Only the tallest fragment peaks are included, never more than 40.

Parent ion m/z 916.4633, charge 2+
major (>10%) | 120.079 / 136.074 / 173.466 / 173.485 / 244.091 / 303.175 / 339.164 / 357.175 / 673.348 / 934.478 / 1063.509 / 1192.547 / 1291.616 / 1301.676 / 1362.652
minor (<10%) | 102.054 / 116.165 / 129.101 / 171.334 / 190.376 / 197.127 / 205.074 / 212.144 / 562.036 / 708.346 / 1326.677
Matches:
#1 ENLLAVEENFAALDQR, almost certain, 99%
Modifications: none; Formula: C79H126N22O28; Precursor mass error: +0.5 ppm; Share of listed intensity explained: 46%; Observed mass: 1830.912 Da
Peak labels: 102.054 is a1, 120.079 is Imm-F, 244.091 is b2, 303.175 is y2, 339.164 is b3-18, 357.175 is b3, 1063.509 is y9, 1192.547 is y10, 1291.616 is y11, 1362.652 is y12

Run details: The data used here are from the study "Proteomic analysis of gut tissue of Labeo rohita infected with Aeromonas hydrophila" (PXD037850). Origin (species): Labeo rohita. The sample: material: intestine tissue; treatment: vehicle (PBS injection); time: 48 hours post infection. Digestion of the proteins employed trypsin. Instrument and fragmentation method: Orbitrap Fusion, HCD.